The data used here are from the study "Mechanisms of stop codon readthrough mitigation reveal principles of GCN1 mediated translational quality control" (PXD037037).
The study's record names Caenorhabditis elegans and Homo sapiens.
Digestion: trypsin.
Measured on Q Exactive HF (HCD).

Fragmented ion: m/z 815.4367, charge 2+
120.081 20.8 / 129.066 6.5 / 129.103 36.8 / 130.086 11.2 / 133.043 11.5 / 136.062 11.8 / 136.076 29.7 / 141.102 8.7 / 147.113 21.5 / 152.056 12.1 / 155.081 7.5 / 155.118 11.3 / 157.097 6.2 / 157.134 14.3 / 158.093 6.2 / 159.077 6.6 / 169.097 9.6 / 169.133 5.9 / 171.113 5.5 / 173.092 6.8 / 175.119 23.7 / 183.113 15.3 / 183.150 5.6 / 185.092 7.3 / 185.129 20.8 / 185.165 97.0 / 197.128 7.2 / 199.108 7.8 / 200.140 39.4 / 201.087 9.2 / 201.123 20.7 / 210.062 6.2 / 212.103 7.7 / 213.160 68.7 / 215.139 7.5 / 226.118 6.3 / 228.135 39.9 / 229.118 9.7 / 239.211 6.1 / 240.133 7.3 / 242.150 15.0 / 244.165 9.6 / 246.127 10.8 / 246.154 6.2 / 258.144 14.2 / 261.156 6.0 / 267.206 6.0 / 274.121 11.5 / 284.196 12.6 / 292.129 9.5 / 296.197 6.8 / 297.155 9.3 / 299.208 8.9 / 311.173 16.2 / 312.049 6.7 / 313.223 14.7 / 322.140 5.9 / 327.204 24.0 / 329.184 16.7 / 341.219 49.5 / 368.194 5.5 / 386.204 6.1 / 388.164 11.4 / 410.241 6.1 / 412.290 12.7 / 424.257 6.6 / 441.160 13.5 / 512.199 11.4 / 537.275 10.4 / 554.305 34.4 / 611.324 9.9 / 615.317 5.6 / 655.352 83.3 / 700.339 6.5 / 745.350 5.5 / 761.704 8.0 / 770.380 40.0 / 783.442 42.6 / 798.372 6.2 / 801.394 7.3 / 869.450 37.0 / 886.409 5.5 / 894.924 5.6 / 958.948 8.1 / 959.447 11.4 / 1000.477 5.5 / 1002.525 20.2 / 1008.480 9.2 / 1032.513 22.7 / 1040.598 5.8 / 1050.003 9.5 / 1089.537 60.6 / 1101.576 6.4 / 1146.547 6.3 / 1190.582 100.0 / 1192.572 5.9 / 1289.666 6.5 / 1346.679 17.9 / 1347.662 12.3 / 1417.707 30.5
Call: VIAGVTGYVDTPQGPR, almost certain
Modifications: none
Elemental formula: C72H116N20O23
Monoisotopic mass: 1628.8522 Da
Mass error: +4.1 ppm
Matched intensity: 60%
Cleavages seen: 11 of 15
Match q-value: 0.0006
Protein: Large ribosomal subunit protein uL3 (rpl-3, P50880)
Neutral mass: 1628.859 Da
Order not shown by the fragments: V1-I2, P12-P15
Fragment assignments:
- internal AG, 129.066
- internal GV-CO, 129.103
- immonium Y, 136.076
- internal GP, 155.081
- internal GV, 157.097
- internal IA-CO, 157.134
- y1-NH3, 158.093
- internal TG, 159.077
- internal TP-CO, 171.113
- y1, 175.119
- internal VT-H2O, 183.113
- internal IA, 185.129
- a2, 185.165
- internal TP, 199.108
- internal VT, 201.123
- b2, 213.160
- internal PQ, 226.118
- internal AGV, 228.135
- internal GVT-H2O, 240.133
- internal IAG, 242.150
- internal GVT, 258.144
- b3, 284.196
- a4, 313.223
- internal TGY, 322.140
- internal AGVT, 329.184
- b4, 341.219
- y5-NH3, 537.275
- y5, 554.305
- y6, 655.352
- y7, 770.380
- y8, 869.450
- y9, 1032.513
- y10, 1089.537
- y11, 1190.582
- y13, 1346.679
- y14, 1417.707